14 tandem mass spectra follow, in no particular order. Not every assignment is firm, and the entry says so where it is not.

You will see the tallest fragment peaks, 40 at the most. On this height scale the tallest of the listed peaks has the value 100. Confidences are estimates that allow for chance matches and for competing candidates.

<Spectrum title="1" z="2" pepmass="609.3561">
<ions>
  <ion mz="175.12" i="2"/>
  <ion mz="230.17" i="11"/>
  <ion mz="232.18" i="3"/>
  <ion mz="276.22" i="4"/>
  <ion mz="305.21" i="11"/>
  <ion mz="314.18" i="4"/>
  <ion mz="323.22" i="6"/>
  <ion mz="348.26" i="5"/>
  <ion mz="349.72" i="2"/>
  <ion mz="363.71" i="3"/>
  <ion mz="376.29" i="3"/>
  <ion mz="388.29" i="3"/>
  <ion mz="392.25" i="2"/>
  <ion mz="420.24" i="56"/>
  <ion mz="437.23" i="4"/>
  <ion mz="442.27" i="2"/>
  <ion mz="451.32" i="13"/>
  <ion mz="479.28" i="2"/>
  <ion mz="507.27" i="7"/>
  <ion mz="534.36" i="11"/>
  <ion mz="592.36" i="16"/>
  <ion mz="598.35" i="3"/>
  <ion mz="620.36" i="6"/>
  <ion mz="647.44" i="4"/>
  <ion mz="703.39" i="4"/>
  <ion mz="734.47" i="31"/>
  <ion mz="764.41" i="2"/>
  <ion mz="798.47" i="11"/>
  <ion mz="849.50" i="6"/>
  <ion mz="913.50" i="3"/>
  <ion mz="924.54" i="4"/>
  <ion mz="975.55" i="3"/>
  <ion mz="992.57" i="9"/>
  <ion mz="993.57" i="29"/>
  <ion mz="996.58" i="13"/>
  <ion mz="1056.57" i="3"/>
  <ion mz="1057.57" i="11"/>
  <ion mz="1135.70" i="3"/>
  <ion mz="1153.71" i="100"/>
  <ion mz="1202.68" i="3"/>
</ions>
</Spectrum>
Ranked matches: no confident match

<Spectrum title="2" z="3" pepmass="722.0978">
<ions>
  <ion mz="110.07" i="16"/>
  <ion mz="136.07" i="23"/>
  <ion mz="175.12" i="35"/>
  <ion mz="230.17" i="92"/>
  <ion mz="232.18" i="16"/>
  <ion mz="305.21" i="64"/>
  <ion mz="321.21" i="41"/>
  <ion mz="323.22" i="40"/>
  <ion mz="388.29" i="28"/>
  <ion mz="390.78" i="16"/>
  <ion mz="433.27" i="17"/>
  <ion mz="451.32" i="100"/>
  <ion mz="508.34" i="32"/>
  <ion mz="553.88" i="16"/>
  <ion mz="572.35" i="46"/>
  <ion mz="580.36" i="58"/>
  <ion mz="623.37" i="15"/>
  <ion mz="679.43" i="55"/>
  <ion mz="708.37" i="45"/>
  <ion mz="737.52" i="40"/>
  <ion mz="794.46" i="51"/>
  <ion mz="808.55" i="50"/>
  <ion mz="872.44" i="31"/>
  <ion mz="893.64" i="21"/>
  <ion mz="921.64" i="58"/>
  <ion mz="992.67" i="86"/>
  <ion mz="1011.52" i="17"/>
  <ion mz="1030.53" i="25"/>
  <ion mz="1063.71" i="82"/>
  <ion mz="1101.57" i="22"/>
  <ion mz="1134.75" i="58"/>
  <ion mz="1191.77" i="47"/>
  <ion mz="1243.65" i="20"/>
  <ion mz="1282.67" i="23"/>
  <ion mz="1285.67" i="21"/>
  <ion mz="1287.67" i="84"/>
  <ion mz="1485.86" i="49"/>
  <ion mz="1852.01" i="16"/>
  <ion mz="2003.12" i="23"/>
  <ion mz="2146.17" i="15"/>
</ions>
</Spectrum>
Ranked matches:
1. (tmtpro)-K(tmtpro)SLAAAGYDVEK(tmtpro) 80%
Fragment assignments: 451.32 -> y1, 580.36 -> y2, 679.43 -> y3, 794.46 -> y4, 737.52 -> b1, 1485.86 -> b9, 305.21 -> cleaved tag

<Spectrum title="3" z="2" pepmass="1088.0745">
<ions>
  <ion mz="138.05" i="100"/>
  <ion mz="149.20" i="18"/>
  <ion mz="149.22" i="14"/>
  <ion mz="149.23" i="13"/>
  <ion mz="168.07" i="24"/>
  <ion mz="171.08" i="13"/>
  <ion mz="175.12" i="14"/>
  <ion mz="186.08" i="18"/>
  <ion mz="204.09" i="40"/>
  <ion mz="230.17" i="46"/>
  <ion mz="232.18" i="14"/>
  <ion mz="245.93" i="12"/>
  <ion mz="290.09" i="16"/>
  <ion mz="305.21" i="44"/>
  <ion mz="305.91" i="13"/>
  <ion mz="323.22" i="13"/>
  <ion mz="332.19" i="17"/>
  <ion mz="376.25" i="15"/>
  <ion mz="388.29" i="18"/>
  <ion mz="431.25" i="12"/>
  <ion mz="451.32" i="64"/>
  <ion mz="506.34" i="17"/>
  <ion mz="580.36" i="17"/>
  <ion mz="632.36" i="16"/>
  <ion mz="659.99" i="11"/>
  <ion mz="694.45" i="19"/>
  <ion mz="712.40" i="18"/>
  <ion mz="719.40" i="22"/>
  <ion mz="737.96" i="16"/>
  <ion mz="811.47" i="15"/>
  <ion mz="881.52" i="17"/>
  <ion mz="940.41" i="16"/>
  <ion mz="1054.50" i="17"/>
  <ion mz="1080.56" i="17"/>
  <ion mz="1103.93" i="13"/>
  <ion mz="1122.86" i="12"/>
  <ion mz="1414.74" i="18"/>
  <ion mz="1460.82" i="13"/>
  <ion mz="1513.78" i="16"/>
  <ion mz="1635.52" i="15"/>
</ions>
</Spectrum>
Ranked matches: no reliable match

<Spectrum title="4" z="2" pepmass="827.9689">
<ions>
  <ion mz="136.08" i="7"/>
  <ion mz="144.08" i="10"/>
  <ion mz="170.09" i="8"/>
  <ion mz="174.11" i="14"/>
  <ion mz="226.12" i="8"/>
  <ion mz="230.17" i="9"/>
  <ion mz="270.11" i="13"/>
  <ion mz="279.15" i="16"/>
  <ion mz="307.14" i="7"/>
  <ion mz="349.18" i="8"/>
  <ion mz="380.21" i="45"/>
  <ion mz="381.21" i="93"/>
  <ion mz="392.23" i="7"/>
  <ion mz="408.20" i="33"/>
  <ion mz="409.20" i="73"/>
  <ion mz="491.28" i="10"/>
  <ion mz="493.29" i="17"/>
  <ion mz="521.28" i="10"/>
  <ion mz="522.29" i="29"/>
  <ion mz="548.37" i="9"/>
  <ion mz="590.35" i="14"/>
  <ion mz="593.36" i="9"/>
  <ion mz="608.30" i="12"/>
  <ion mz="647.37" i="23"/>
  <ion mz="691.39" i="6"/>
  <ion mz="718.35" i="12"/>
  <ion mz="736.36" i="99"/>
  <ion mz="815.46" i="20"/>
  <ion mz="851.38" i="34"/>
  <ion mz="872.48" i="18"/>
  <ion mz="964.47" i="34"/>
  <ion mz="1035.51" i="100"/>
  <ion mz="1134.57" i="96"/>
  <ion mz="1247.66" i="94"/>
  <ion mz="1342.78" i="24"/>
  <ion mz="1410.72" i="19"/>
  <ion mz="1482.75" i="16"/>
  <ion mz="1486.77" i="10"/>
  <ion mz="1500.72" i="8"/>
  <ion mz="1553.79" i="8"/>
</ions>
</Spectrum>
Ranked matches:
1. (tmtpro)-TSPTPGDFPK(tmtpro) 45%
Fragment assignments: 548.37 -> y2, 493.29 -> b2, 590.35 -> b3, 691.39 -> b4

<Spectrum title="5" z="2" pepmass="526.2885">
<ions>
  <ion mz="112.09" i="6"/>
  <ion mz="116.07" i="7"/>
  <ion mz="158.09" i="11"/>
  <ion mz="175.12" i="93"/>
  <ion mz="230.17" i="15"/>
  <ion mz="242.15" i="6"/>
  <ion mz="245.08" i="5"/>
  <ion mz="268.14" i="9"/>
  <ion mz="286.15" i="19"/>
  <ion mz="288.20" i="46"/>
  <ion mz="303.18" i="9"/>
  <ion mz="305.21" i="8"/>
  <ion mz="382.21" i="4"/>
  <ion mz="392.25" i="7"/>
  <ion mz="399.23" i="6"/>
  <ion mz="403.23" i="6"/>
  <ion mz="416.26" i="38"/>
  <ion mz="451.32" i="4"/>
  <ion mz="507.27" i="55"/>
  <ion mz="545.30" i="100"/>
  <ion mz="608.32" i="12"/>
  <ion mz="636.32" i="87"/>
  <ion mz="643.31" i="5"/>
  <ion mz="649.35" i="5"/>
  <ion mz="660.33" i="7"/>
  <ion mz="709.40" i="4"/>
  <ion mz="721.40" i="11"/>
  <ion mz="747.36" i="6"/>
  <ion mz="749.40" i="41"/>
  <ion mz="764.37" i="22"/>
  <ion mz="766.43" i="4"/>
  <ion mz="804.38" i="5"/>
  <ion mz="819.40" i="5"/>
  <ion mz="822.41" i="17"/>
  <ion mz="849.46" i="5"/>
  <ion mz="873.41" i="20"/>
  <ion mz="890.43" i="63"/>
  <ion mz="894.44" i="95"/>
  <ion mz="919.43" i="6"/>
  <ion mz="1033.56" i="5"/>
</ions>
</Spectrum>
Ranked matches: not identified

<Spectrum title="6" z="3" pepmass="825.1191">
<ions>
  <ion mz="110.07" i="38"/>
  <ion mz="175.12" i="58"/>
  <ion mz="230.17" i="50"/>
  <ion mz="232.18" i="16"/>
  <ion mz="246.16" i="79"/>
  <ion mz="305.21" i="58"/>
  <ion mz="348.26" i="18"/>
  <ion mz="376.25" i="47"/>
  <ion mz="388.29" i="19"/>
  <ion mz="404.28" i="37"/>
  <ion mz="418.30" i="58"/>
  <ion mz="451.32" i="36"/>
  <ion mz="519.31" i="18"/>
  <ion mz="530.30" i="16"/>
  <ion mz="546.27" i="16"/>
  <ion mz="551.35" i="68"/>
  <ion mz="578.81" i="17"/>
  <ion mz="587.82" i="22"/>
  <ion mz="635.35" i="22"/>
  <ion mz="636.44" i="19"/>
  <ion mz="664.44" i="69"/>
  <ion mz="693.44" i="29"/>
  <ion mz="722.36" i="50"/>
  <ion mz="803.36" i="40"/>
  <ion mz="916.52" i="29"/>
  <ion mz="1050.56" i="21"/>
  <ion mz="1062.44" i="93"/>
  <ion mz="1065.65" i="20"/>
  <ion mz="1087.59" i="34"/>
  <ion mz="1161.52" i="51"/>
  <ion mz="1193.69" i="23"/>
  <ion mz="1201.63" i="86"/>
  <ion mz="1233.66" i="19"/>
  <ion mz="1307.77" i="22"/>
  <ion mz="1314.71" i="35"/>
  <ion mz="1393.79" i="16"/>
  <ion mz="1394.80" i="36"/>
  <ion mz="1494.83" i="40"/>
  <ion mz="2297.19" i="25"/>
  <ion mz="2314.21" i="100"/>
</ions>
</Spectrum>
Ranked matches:
1. (tmtpro)-ASSGDASSLSIEETNK(tmtpro)LR 85%
Calculated monoisotopic mass: 2472.3317 Da; Taxon: Mus musculus; Order not fixed by the main ion series: S2-D5, A6-L9, S10-I11, E12-L17
Fragment assignments: 175.12 -> y1, 1193.69 -> y7, 1393.79 -> y9, 376.25 -> b1, 722.36 -> b5, 348.26 -> a1, 305.21 -> cleaved tag

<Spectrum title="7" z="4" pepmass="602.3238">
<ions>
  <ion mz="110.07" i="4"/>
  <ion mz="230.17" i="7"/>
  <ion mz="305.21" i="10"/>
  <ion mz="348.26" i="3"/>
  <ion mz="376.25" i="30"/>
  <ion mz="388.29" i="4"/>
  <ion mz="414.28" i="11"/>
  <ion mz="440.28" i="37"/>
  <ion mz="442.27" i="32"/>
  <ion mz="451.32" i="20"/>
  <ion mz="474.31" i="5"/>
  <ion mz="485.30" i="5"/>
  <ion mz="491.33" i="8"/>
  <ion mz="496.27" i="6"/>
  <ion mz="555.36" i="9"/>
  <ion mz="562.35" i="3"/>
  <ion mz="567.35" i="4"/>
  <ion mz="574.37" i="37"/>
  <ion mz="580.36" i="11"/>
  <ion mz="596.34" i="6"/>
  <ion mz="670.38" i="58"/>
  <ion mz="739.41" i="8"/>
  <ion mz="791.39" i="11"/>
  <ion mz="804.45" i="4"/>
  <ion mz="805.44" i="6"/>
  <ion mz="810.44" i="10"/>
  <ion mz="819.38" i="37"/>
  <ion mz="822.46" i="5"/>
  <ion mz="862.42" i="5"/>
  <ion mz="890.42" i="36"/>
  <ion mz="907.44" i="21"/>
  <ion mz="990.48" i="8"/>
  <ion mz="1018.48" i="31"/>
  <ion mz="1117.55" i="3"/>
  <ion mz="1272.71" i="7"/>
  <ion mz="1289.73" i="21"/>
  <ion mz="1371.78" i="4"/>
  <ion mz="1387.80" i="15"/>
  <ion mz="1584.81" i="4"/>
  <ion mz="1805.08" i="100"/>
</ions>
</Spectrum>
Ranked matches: unidentified

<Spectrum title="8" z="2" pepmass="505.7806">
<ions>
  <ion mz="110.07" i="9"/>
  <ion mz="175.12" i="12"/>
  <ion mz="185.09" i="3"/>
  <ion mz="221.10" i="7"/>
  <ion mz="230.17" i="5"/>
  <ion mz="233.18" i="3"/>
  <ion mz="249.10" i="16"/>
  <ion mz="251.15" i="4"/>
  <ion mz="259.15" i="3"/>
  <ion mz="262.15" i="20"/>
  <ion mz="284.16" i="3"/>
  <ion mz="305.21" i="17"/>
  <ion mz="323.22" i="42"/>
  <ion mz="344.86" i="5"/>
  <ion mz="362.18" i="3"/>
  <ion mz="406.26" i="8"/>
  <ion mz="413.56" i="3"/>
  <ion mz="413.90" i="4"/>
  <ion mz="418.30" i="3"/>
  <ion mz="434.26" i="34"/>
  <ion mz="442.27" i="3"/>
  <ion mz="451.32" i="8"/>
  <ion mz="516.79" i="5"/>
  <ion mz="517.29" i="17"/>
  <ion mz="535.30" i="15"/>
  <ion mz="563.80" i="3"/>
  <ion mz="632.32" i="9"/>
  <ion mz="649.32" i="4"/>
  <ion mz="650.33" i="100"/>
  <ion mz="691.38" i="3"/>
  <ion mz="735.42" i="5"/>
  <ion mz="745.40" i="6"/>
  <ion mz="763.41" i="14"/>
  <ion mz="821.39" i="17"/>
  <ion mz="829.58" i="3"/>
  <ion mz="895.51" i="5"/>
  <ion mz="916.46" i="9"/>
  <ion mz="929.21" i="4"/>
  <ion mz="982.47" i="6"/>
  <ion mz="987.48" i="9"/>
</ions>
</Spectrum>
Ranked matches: no reliable match

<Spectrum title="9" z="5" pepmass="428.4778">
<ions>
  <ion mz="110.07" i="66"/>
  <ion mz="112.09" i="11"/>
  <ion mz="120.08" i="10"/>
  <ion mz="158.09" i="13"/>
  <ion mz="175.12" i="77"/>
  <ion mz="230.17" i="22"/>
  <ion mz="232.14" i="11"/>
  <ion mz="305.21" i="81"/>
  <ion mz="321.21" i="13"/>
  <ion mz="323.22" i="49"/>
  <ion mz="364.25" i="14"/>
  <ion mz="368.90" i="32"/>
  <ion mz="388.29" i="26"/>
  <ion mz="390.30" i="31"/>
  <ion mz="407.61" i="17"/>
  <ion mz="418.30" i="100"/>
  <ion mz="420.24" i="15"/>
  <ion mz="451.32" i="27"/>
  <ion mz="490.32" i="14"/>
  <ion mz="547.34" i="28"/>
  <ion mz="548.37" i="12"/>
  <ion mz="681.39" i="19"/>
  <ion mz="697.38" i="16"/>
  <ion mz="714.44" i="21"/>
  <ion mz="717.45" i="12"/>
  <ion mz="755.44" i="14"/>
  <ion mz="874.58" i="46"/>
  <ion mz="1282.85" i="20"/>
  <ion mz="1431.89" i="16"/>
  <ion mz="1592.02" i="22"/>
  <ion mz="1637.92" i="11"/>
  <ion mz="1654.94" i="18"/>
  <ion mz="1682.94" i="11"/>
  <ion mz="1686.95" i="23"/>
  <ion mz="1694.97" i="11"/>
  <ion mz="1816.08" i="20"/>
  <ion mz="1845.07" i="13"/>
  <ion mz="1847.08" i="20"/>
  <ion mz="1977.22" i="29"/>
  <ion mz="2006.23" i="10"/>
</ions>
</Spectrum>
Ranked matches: no peptide assigned

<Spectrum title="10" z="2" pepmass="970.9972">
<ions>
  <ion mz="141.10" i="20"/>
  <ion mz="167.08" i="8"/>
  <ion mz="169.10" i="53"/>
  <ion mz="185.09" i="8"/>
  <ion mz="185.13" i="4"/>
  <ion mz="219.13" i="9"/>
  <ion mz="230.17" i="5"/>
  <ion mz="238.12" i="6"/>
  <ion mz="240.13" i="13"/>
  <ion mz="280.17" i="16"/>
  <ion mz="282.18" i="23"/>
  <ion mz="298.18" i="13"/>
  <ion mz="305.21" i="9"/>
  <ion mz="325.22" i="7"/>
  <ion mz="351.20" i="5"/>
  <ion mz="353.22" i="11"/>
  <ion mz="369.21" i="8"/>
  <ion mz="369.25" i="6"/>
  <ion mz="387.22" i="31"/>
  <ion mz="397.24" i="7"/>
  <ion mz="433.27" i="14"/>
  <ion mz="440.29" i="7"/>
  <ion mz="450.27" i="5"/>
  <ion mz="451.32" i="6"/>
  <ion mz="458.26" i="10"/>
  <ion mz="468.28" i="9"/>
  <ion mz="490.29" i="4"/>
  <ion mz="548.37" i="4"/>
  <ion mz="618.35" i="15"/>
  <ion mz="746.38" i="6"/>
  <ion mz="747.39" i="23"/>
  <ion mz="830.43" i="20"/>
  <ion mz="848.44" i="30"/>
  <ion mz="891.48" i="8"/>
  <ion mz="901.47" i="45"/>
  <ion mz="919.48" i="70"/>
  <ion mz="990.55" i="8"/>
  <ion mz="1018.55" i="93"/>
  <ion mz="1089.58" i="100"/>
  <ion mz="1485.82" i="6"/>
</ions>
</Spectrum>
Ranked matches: unassigned

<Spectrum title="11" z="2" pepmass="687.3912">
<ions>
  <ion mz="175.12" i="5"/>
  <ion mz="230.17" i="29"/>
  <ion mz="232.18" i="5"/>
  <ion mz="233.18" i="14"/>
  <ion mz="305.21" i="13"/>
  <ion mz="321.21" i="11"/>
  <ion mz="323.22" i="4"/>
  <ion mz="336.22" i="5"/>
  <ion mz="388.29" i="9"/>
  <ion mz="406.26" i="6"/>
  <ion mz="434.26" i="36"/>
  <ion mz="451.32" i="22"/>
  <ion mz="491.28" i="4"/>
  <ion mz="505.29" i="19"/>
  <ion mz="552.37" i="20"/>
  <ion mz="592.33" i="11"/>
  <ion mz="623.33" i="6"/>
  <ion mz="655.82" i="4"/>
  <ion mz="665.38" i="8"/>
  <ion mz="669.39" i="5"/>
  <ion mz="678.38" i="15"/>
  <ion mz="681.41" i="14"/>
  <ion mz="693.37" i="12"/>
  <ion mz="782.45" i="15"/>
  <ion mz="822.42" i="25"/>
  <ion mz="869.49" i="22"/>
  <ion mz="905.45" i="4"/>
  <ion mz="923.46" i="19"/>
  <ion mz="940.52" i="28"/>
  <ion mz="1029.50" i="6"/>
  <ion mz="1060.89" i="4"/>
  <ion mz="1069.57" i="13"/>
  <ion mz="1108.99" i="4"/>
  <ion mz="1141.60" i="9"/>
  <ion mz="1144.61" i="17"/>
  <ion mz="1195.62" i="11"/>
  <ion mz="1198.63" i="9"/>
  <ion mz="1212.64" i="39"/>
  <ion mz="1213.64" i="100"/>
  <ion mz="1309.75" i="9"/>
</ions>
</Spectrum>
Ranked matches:
1. (tmtpro)-EASTETK(tmtpro) 90%
Calculated monoisotopic mass: 1372.7695 Da; Order not fixed by the main ion series: none
Fragment assignments: 451.32 -> y1, 552.37 -> y2, 681.41 -> y3, 782.45 -> y4, 869.49 -> y5, 940.52 -> y6, 434.26 -> b1, 505.29 -> b2, 592.33 -> b3, 693.37 -> b4, 822.42 -> b5, 923.46 -> b6, 905.45 -> b6-18, 406.26 -> a1, 665.38 -> a4, 678.38 -> p-18^2, 305.21 -> cleaved tag

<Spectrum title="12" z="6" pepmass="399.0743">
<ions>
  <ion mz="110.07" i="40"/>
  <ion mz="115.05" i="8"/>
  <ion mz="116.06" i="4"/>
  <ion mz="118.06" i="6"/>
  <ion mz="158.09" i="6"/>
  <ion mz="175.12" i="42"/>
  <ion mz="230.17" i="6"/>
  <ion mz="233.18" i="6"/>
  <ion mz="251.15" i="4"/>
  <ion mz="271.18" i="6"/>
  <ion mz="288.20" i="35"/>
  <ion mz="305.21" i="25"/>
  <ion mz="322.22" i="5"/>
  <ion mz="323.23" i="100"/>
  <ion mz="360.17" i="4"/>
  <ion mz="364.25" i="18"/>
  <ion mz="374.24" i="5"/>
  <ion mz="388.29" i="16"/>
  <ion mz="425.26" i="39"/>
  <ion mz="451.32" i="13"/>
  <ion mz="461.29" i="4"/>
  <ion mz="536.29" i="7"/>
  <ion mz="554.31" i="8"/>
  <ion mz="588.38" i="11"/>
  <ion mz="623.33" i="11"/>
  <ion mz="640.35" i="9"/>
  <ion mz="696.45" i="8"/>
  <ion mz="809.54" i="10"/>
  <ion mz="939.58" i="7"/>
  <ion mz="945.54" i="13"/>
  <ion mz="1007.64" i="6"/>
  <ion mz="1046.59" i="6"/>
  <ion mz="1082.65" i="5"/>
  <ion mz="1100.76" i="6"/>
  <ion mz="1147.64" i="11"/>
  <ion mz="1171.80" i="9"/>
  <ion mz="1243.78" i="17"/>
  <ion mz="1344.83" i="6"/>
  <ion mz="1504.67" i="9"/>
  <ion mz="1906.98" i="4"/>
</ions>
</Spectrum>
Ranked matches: unidentified

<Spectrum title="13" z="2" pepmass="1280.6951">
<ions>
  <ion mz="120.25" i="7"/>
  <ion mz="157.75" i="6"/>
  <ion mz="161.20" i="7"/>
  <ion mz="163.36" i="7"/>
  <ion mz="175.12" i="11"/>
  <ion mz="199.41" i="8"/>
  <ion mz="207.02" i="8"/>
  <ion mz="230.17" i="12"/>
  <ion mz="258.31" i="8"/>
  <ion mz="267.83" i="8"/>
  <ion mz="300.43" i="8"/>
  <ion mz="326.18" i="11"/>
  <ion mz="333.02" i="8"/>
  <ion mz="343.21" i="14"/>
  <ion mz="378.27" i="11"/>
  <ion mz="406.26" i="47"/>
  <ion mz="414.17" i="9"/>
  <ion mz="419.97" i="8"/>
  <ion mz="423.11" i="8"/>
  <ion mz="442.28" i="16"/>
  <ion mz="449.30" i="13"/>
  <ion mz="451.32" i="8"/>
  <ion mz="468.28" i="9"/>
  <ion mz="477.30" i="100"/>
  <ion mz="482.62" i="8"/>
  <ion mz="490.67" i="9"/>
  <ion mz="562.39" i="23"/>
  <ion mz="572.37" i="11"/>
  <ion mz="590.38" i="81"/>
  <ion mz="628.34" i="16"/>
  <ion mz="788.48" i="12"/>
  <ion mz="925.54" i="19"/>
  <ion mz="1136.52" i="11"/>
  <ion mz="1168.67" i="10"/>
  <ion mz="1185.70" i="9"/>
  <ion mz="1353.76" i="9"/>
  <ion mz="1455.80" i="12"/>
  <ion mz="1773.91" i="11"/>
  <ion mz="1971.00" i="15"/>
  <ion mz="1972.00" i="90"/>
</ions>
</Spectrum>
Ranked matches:
1. (tmtpro)-TALPTSGSSTGELELLAGEVPAR 90%
Calculated monoisotopic mass: 2559.3717 Da; Taxon: Mus musculus; Order not fixed by the main ion series: P4-T5, S6-E14, L15-A17, G18-E19, P21-A22
Fragment assignments: 175.12 -> y1, 343.21 -> y3, 442.28 -> y4, 628.34 -> y6, 925.54 -> y9, 1971.00 -> y20, 406.26 -> b1, 477.30 -> b2, 590.38 -> b3, 788.48 -> b5, 326.18 -> y3-17, 572.37 -> b3-18, 378.27 -> a1, 449.30 -> a2, 562.39 -> a3

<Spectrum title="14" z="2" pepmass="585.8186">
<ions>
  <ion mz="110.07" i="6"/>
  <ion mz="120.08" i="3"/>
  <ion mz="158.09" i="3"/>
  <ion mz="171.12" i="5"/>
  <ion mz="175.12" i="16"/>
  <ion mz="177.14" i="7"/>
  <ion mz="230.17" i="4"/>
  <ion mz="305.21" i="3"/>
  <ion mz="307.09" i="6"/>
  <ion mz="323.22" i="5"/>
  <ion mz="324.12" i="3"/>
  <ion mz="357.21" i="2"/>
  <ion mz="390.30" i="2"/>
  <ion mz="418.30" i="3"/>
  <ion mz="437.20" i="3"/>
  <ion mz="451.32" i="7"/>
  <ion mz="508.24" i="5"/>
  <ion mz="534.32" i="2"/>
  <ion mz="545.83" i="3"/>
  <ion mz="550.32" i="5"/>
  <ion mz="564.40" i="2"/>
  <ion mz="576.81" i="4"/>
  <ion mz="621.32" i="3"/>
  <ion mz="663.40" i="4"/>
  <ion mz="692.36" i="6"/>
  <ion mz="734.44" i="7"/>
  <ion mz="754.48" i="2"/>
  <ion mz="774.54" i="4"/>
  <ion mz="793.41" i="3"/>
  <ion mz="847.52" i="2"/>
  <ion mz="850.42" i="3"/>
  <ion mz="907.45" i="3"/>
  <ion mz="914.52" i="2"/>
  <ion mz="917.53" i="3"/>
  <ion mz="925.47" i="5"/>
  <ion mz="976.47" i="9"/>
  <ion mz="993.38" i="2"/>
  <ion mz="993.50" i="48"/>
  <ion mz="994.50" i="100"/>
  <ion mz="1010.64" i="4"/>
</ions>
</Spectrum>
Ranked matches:
1. [+304.2071]-LASASLC[+45.9877]R 60%
2. [+304.2071]-LASSALC[+45.9877]R 5%
Fragment assignments, assuming the first: 175.12 -> y1, 324.12 -> y2, 437.20 -> y3, 418.30 -> b1, 734.44 -> b5, 847.52 -> b6, 158.09 -> y1-17, 307.09 -> y2-17, 390.30 -> a1, 576.81 -> p-18^2, 305.21 -> cleaved tag

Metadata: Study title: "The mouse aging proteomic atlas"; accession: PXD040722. The sample was taken from Mus musculus. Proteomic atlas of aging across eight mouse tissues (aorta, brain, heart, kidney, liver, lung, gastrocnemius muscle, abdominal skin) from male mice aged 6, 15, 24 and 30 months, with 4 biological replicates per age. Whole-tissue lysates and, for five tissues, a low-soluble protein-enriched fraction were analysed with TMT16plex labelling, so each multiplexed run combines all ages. The digestion used trypsin. Instrument | Orbitrap Fusion Lumos.